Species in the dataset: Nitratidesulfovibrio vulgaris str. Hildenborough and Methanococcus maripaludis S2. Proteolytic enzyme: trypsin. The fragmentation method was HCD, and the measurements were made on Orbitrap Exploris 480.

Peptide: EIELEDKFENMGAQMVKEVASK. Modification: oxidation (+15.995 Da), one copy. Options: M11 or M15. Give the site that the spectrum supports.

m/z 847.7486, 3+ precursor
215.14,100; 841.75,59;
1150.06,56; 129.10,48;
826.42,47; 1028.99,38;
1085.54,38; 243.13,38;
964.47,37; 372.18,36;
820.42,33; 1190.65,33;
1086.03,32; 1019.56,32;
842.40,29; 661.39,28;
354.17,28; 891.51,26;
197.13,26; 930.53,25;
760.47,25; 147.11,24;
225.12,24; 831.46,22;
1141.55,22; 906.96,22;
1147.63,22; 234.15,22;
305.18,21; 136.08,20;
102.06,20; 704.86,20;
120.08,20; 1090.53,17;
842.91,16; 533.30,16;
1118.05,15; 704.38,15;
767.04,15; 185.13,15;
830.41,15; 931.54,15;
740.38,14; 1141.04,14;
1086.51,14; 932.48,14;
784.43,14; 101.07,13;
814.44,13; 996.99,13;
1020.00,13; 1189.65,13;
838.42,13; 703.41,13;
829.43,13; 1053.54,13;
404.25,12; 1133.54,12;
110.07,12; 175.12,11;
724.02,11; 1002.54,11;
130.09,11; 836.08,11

Ion evidence (y8 at 891.51, y9 at 1019.56 and y11 at 1147.63) fits M11, not M15. The modification resides on M11; written in full, EIELEDKFENM(+15.99)GAQMVKEVASK.

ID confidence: confident
Labelled peaks: 101.07 [Imm-Q] | 102.06 [a1] | 120.08 [Imm-F] | 129.10 [y1-H2O] | 130.09 [y1-NH3] | 147.11 [y1] | 215.14 [a2] | 225.12 [b2-H2O] | 234.15 [y2] | 243.13 [b2] | 305.18 [y3] | 354.17 [b3-H2O] | 372.18 [b3] | 404.25 [y4] | 533.30 [y5] | 661.39 [y6] | 704.86 [y13++] | 760.47 [y7] | 767.04 [y20+++] | 826.42 [precursor-CH4SO+++] | 841.75 [precursor-H2O+++] | 842.91 [y15++] | 891.51 [y8] | 906.96 [y16++] | 932.48 [y17-CH4SO++] | 964.47 [y17++] | 996.99 [y18-CH4SO++] | 1002.54 [y9-NH3] | 1019.56 [y9] | 1020.00 [y18-H2O++] | 1028.99 [y18++] | 1053.54 [y19-CH4SO++] | 1085.54 [y19++] | 1118.05 [y20-CH4SO++] | 1133.54 [b9] | 1141.04 [y20-H2O++] | 1141.55 [y20-NH3++] | 1147.63 [y11] | 1150.06 [y20++]